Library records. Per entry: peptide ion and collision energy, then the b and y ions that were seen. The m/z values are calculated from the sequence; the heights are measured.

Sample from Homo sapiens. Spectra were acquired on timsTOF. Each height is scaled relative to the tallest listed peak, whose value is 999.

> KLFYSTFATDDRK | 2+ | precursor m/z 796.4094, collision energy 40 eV
303.214 400 y2
389.255 516 b3
418.241 999 y3
533.268 412 y4
552.318 793 b4
634.315 271 y5
639.350 380 b5
705.353 297 y6
740.398 367 b6
852.421 316 y7
887.466 464 b7
953.469 374 y8
958.503 251 b8
1040.501 297 y9
1203.564 438 y10
1289.605 58 b11
1350.632 135 y11
1463.717 612 y12

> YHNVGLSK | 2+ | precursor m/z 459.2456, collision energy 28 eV
234.145 137 y2
301.130 677 b2
347.229 48 y3
404.250 588 y4
415.172 514 b3
503.319 258 y5
514.241 120 b4
571.262 365 b5
617.362 999 y6
684.346 339 b6
754.421 254 y7
771.378 75 b7

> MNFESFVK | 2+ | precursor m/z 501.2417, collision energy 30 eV
246.091 867 b2
393.250 999 y3
480.282 773 y4
609.324 735 y5
756.393 575 y6
870.436 339 y7

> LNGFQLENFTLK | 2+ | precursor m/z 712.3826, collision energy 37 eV
361.245 518 y3
508.313 616 y4
622.356 856 y5
673.367 503 b6
751.398 999 y6
864.483 406 y7
992.541 481 y8
1139.609 346 y9
1310.674 270 y11